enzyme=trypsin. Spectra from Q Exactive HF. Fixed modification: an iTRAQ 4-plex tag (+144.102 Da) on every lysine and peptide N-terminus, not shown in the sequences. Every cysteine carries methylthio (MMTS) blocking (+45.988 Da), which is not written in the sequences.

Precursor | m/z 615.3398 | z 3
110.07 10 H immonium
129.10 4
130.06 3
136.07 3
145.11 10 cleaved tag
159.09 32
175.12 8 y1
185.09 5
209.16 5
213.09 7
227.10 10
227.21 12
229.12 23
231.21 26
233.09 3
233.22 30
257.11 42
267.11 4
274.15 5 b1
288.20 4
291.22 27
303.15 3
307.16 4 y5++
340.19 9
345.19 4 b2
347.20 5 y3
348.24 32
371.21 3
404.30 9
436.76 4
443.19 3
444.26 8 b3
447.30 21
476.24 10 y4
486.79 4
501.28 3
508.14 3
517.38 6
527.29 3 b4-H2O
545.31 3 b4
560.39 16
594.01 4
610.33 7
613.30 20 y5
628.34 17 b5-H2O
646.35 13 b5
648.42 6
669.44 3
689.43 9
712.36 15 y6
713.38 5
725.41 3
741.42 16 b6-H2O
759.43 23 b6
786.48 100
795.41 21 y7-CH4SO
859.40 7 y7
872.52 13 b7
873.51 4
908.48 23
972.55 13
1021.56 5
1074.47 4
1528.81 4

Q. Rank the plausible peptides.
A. EAVTTLLLM(+15.99)VHEATR
P(correct): 99%

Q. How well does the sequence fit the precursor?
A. m/z (calc) = 615.3404; error = -1.1 ppm.

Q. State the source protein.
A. rRNA N-glycosylase (TRITD_5Av1G231950, A0A9R0U1R9, Triticum turgidum), residues 167 to 181; it is shared, with other genes numbering 9.